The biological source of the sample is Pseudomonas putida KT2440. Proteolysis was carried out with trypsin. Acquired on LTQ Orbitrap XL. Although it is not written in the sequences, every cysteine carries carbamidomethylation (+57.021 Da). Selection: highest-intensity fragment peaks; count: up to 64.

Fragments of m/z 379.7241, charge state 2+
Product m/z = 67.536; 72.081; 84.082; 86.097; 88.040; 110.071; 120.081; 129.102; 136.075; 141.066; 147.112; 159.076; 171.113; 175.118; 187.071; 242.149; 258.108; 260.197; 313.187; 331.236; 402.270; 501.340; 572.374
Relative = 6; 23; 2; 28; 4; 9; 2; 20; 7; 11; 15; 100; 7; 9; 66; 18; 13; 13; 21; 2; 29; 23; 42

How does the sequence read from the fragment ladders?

Precursor (2+) at m/z 379.7241: neutral mass 757.434 Da.

y ladder from the C-terminus, baseline water + proton = 19.018:
y1 147.112: +128.094 = K
y2 260.197: +113.085 = L/I
y3 331.236: +71.039 = A
y4 402.270: +71.034 = A
y5 501.340: +99.070 = V
y6 572.374: +71.034 = A
Last y -> MH+ (whole peptide): 186.07 = a gap consistent with W, or A + D, or E + G

b series, reading in from the N-terminus, initial value a proton (1.007):
b 187.071: +186.064 = a gap consistent with W, or A + D, or E + G
b 258.108: +71.037 = A

Combined: {186.064}AVAALK. These steps give only the mass of each gap. Leu and Ile weigh the same, so both are written L.

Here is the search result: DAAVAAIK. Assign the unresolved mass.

- DA: calculated 186.064, observed 186.064
The peptide's calculated mass is 757.433 Da.

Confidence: almost certain, 98%
Marked peaks:
72.081 → imm(V)
84.082 → imm(K-17)
86.097 → imm(L/I)
88.040 → a1
129.102 → y1-18
147.112 → y1
159.076 → a2
171.113 → int. AV
187.071 → b2
242.149 → int. AAV
258.108 → b3
260.197 → y2
313.187 → int. AAVA
331.236 → y3
402.270 → y4
501.340 → y5
572.374 → y6